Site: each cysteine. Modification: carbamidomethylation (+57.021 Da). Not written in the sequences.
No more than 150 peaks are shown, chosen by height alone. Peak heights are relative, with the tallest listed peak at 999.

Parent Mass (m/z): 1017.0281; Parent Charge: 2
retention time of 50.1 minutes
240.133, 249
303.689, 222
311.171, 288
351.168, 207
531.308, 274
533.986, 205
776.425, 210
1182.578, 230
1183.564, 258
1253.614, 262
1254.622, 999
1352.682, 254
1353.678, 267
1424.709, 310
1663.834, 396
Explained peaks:
* 1182.578 = y10
* 1253.614 = y11
* 1352.682 = y12
* 1353.678 = y12 iso1
Sequence: LEQPAAAVANEYFVGAINR
ID confidence: tentative, 60%
Observed mass: 2032.042 Da

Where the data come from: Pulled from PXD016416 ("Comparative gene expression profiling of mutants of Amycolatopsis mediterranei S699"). Sampled organism(s): Amycolatopsis mediterranei S699. The sample: material: cells. Enzyme: trypsin. Mass spectrometer: Q Exactive.